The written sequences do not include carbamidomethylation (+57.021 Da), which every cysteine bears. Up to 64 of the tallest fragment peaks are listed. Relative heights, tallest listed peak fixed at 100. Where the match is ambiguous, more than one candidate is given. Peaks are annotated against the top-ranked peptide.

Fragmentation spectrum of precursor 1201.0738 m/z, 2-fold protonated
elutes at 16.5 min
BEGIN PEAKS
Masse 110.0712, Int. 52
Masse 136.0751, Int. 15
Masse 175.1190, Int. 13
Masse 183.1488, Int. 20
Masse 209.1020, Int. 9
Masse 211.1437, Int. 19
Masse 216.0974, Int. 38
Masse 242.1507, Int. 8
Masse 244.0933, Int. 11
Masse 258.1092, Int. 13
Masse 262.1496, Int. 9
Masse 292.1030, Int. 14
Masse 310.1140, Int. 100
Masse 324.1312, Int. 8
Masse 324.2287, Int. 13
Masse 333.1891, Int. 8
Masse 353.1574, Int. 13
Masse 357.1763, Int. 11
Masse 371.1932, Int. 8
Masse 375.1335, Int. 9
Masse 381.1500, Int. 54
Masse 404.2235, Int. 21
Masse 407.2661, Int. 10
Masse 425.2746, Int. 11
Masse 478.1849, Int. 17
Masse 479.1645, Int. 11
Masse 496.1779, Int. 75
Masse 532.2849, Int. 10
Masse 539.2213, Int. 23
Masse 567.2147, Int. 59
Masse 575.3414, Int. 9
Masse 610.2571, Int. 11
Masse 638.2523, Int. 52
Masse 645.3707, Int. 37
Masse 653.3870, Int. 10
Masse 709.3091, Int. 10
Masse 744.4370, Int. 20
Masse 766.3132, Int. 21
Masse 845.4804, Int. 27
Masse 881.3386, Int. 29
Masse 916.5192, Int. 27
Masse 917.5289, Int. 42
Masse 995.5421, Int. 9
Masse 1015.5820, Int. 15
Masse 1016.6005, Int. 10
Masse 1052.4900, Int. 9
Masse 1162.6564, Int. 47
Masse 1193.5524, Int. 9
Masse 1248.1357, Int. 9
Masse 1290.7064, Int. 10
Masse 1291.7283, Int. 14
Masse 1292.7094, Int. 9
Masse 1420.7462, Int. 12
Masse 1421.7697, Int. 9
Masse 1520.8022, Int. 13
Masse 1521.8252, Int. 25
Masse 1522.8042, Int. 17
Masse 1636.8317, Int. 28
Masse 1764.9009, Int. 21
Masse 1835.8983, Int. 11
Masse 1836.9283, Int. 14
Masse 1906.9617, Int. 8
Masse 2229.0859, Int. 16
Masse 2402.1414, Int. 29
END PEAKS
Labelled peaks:
- 175.12: y1 +R
- 262.15: y2 +S
- 333.19: y3 +A
- 404.22: y4 +A
- 532.28: y5 +Q
- 645.37: y6 +L
- 744.44: y7 +V
- 845.48: y8 +T
- 916.52: y9 +A
- 1015.58: y10 +V
- 1162.66: y11 +F
- 1290.71: y12 +Q
- 1520.80: y14 +TE
- 2229.09: y21
- 310.11: b3 +DGH
- 381.15: b4 +A
- 496.18: b5 +D
- 567.21: b6 +A
- 638.25: b7 +A
- 766.31: b8 +Q
- 881.34: b9 +D
- 292.10: b3-H2O
- 353.16: a4
- 539.22: a6
- 610.26: a7
- 209.10: internal HA
- 216.10: internal QD-CO
- 242.15: internal LQ
- 244.09: internal QD
- 258.11: internal EQ
- 324.13: internal HAD
- 110.07: imm H
Best hit: DGHADAAQDTEQFVATVLQAASR
Conf.: 99%
Chemical formula: C100H157N31O38 | Precursor mass error: +1.0 ppm | Intensity explained: 65% | Cleavages seen: 20 of 22 | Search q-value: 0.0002 | Order taken from the database: D1-G2, T10-E11

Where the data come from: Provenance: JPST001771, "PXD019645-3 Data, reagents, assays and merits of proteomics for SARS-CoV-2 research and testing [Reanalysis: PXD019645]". Sample conditions: material: cells. Proteins were proteolysed with trypsin. MS instrument: Orbitrap Fusion Lumos.